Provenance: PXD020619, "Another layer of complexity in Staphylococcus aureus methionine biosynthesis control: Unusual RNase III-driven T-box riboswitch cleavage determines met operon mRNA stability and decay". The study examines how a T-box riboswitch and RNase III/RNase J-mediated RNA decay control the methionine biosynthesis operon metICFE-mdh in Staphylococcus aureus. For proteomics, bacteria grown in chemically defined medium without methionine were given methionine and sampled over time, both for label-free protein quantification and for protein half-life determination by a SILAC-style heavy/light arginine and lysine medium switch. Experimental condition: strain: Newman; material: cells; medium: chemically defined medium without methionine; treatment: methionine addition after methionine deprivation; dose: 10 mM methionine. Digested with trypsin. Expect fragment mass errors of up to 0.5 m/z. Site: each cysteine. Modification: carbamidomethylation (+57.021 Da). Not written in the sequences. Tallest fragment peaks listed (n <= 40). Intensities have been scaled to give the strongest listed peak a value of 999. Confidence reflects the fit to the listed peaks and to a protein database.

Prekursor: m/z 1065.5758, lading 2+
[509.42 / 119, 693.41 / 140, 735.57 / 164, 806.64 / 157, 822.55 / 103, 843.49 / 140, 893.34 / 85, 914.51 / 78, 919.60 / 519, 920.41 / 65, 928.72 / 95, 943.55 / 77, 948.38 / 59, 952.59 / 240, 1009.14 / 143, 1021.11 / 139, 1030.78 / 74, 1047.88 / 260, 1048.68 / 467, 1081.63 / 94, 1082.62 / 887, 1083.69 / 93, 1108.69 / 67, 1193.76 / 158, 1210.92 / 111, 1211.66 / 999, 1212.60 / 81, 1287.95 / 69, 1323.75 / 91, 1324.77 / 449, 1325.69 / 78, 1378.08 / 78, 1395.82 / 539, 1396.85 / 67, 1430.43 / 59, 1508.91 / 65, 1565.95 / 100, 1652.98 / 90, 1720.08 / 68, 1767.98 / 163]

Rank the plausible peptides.
ILK[Label:13C(6)15N(2)]DSGLAIEPAATMAEGAQK[Label:13C(6)15N(2)]
Confidence: 0.99

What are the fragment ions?
y8 at 843.49; y9 at 914.51; y11 at 1082.62; y12 at 1211.66; y13 at 1324.77; y14 at 1395.82; y15 at 1508.91; y16 at 1565.95; y17 at 1652.98; y18 at 1767.98; y19^2 at 952.59; y20^2 at 1009.14; b7 at 735.57; b8 at 806.64; b9 at 919.60; b10 at 1048.68; b13 at 1287.95; b17 at 1720.08; y12-H2O at 1193.76; y19-H2O^2 at 943.55; b10-H2O at 1030.78; b9 isotope at 920.41; y11 isotope at 1083.69; y12 isotope at 1212.60; y13 isotope at 1325.69; y14 isotope at 1396.85

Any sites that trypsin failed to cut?
There are none.

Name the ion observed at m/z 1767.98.
The ion y18 gives the peak at m/z 1767.98; it corresponds to the last 18 residues (DSGLAIEPAATMAEGAQK), charge 1+.

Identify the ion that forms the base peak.
That peak, m/z 1211.66, is y12: the last 12 residues (EPAATMAEGAQK), charge 1+.

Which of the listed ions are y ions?
y8, y9, y11, y12, y13, y14, y15, y16, y17, y18, y19 and y20.